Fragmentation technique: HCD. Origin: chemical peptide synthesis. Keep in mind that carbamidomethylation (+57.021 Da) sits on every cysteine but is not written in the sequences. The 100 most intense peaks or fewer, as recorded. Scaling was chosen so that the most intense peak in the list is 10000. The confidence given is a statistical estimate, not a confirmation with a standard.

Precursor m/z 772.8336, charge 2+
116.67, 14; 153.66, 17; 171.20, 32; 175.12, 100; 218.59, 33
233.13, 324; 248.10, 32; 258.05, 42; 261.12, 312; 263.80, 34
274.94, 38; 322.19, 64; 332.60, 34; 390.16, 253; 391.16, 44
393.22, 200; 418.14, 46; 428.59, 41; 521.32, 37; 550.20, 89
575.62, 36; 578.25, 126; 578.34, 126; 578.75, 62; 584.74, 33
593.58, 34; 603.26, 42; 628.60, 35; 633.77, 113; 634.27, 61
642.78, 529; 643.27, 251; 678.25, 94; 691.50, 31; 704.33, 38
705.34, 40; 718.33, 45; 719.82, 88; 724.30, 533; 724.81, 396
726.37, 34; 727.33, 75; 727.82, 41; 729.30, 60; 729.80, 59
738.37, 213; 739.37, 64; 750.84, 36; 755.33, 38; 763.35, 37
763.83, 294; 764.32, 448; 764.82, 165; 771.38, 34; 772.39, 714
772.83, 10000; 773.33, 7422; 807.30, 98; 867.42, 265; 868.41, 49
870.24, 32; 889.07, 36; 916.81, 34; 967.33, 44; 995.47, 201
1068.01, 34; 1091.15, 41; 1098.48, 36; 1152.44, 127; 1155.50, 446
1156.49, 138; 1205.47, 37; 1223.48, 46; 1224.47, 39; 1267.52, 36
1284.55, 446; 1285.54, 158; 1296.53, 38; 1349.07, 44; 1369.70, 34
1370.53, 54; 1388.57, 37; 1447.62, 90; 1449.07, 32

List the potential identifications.
PYECQECGKAFR (prob. 99%)

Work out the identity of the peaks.
y1 at 175.12, a2 at 233.13, b2 at 261.12, y2 at 322.19, b3 at 390.16, b3 M+1 at 391.16, y3 at 393.22, internal ECQ at 418.14, y4 at 521.32, b4 at 550.20, y9^2 at 578.25, y5 at 578.34, y9^2 M+1 at 578.75, y10-18^2 at 633.77, y10-18^2 M+1 at 634.27, y10^2 at 642.78, y10^2 M+1 at 643.27, b5 at 678.25, y11^2 at 724.30, y11^2 M+1 at 724.81, y6 at 738.37, y6 M+1 at 739.37, p-18^2 at 763.83, p-17^2 at 764.32, p-17^2 M+1 at 764.82, p^2 at 772.83, p^2 M+1 at 773.33, b6 at 807.30, y7 at 867.42, b7 at 967.33, y8 at 995.47, b9 at 1152.44, y9 at 1155.50, y9 M+1 at 1156.49, b10-18 at 1205.47, b10 at 1223.48, y10-17 at 1267.52, y10 at 1284.55, y10 M+1 at 1285.54, b11 at 1370.53, y11 at 1447.62

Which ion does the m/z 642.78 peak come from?
m/z 642.78: y10^2, the last 10 residues (ECQECGKAFR), charge 2+.

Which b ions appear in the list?
b2, b3, b4, b5, b6, b7, b9, b10 and b11.

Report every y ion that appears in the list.
y1, y2, y3, y4, y5, y6, y7, y8, y9, y10 and y11.

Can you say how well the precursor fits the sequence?
Using the theoretical m/z of 772.8347, one obtains an error of -1.4 ppm.